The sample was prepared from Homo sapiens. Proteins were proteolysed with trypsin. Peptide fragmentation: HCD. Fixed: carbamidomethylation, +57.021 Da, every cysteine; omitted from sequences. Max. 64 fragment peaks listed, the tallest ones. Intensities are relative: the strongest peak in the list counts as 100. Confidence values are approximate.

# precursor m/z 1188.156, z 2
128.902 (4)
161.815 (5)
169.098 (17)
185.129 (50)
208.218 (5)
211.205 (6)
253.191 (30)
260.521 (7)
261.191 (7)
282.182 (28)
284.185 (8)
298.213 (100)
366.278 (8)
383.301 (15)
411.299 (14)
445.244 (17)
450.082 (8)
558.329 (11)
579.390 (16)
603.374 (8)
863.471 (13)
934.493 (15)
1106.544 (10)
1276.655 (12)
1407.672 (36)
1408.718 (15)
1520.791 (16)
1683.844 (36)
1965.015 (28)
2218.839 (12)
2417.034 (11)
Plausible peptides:
1. LALLPAIYLMENVAMEELITK | firm
Calculated mass: 2374.2892 Da
Explained intensity: 67%
Bond coverage: 9 of 20
Precursor neutral mass: 2374.297 Da
Order not shown by the fragments: L1-A2, P5-A6, L9-M10, E11-V13, A14-E16, E17-K21
Peak labels: {"PA internal": 169.098, "b(2)": 185.129, "LPA internal": 282.182, "b(3)": 298.213, "a(4)": 383.301, "b(4)": 411.299, "PAIY internal": 445.244, "PAIYL internal": 558.329, "b(6)": 579.390, "y(5)": 603.374, "y(8)": 934.493, "y(11)": 1276.655, "y(13)": 1520.791, "y(14)": 1683.844, "y(17)": 1965.015}